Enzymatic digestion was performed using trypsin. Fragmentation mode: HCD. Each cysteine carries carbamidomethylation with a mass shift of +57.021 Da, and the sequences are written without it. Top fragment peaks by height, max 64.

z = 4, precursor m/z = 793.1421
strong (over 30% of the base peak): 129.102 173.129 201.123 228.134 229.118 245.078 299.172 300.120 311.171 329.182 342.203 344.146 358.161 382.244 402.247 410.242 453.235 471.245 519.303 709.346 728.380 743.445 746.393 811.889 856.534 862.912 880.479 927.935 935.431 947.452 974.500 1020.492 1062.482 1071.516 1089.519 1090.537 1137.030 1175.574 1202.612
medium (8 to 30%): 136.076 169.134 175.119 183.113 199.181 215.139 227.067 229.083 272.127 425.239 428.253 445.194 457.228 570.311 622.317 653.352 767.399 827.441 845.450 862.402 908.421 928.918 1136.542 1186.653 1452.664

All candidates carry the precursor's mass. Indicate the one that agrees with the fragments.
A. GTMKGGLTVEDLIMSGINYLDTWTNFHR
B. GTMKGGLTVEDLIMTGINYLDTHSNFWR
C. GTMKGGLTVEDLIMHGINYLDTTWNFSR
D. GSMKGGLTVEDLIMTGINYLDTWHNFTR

B, that is, GTMKGGLTVEDLIMTGINYLDTHSNFWR. The b and y ions that match come to 9 for A, 15 for B, 9 for C and 2 for D.

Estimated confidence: 99%
Assignments: 175.119 y1; 622.317 y4; 709.346 y5; 947.452 y7; 1062.482 y8; 1175.574 y9; 1452.664 y11; 811.889 y13²⁺; 862.402 y14²⁺; 927.935 y15²⁺; 746.393 b8; 845.450 b9; 974.500 b10; 1089.519 b11; 1202.612 b12; 457.228 b5-H2O; 229.118 b5-H2O²⁺; 728.380 b8-H2O; 827.441 b9-H2O; 1071.516 b11-H2O; 228.134 internal-GGL; 329.182 internal-GGLT; 342.203 internal-DLI; 344.146 internal-VED; 358.161 internal-EDL; 445.194 internal-TVED; 471.245 internal-EDLI; 136.076 immonium Y